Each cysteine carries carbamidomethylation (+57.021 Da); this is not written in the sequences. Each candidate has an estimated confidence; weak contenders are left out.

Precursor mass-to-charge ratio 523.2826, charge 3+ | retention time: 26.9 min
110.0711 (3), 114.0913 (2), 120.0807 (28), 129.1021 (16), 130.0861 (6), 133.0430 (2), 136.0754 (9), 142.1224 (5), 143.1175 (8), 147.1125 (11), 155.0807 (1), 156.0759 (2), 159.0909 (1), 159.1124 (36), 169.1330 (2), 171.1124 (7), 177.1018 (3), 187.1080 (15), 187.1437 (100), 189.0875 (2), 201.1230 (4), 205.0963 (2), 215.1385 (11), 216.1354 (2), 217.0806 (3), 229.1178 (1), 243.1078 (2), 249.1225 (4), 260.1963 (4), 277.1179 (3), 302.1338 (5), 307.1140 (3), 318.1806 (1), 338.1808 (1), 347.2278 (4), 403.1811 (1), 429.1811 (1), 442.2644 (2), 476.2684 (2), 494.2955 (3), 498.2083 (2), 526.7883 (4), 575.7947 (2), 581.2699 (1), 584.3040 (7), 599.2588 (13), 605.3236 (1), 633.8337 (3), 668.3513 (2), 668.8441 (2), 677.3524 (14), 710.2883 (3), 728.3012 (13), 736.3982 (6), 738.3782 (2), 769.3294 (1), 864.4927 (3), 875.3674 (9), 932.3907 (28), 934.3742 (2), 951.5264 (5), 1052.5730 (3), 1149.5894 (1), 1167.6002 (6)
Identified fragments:
y1 147.11
y2 260.20
y3 347.23
y4 494.30
y6 736.40
y7 864.49
y8 951.53
y8 2+ 476.27
y9 1052.57
y9 2+ 526.79
y10 1167.60
y10 2+ 584.30
y11 2+ 633.83
y12 2+ 677.35
b2 215.14
y1-H2O 129.10
y1-NH3 130.09
y5-NH3 605.32
y10-H2O 1149.59
y10-NH3 2+ 575.79
y12-H2O 2+ 668.35
y12-NH3 2+ 668.84
a2 187.14
internal SV-CO 159.11
internal SV 187.11
internal TS 189.09
internal IS 201.12
internal SK 216.14
internal DT 217.08
internal NQ 243.11
internal SVD 302.13
internal SVDT 403.18
imm F 120.08
Match: TISVDTSKNQFSLK
Confidence in the match: 0.99
Other candidates: none close
Modifications: none
Theoretical neutral mass: 1566.8253 Da
Observed mass: 1566.826 Da
Order not fixed by the main ion series: T1-I2, N9-Q10

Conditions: The sample material stems from Homo sapiens. Experimental condition: material: urine; clinical group: healthy; extract: protein fraction (ultrafiltration retentate, digested); fraction: fraction 6; method: LC-MS/MS, Q Exactive. Fragmentation was done with HCD.